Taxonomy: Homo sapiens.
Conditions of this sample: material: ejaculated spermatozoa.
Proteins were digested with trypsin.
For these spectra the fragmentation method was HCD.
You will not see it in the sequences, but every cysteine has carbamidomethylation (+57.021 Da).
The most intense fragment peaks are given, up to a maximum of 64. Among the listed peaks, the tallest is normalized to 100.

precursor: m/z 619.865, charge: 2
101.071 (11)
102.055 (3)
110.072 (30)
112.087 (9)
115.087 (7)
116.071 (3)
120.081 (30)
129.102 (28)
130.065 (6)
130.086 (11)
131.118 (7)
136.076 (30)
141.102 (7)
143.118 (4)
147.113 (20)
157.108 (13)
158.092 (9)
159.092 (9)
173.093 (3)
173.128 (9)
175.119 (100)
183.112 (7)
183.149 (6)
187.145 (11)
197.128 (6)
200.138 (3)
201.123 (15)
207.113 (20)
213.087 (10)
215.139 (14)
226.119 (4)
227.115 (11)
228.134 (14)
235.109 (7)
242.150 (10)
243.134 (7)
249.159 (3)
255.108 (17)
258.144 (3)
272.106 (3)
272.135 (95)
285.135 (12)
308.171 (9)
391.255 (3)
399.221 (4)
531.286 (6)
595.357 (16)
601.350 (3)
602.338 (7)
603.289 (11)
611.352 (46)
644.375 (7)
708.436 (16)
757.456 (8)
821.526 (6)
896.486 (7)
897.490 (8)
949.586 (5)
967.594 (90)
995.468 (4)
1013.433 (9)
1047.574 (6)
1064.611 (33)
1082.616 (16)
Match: RDPIIILQDR
Match probability: 0.99
Modified residues: none | Chemical formula: C54H95N17O16 | Share of listed intensity explained: 56% | From protein: Pyruvate dehydrogenase E1 component subunit alpha, testis-specific form, mitochondrial (PDHA2, P29803) | Location: 312-321 | Measured neutral mass: 1237.715 Da | Stretches of unproven order: P3-I4
Fragment annotation: [(101.071, "Q immonium"), (112.087, "R-NH3 immonium"), (157.108, "y1-H2O+"), (158.092, "y1-NH3+"), (175.119, "y1+"), (213.087, "int(DP)"), (242.150, "int(LQ)"), (255.108, "b2-NH3+"), (272.135, "b2+"), (531.286, "y4+"), (595.357, "b5+"), (611.352, "parent-NH3++"), (644.375, "y5+"), (708.436, "b6+"), (757.456, "y6+"), (821.526, "b7+"), (949.586, "b8+"), (967.594, "y8+"), (1047.574, "b9-NH3+"), (1064.611, "b9+"), (1082.616, "y9+")]